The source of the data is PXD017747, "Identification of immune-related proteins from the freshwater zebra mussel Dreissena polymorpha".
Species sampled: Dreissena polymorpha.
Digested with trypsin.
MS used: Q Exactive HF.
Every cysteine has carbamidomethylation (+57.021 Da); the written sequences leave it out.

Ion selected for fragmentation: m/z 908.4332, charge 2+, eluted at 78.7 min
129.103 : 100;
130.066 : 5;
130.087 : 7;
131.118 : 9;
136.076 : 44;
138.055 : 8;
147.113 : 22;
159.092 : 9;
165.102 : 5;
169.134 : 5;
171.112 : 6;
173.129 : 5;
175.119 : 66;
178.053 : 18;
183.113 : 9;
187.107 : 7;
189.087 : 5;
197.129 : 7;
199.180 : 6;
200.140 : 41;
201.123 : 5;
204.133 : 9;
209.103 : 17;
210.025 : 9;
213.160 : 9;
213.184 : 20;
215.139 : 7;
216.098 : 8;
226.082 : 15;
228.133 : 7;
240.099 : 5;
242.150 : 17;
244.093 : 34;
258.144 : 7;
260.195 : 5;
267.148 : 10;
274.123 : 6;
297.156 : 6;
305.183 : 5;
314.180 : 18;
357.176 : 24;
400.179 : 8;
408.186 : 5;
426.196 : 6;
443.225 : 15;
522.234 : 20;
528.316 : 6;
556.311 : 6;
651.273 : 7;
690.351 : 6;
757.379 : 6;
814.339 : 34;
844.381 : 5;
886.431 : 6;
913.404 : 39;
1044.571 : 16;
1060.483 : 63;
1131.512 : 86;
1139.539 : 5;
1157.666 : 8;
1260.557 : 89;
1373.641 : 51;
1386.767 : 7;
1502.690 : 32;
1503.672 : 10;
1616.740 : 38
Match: AKNELEAFVYEMTDR (confidence 0.99)
Modifications: none; Error: +0.5 ppm; Explained intensity: 64%; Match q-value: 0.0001; Source protein: Hypoxia up-regulated protein 1 (DPMN_127647, A0A9D4GY04); Residues: 734-748; Protein's organism: Dreissena polymorpha; Observed mass: 1814.852 Da
Peak identities:
ion	m/z
imm Y	136.076
y1	175.119
b2-NH3	183.113
b2	200.140
internal-NE-CO	216.098
internal-NE-H2O	226.082
internal-NE	244.093
b3-NH3	297.156
b3	314.180
internal-NEL	357.176
b4-NH3	426.196
b4	443.225
y4	522.234
a5	528.316
b5	556.311
y5	651.273
y6	814.339
b8-NH3	886.431
y7	913.404
y8	1060.483
y9	1131.512
y10	1260.557
y11	1373.641
y12	1502.690
y13	1616.740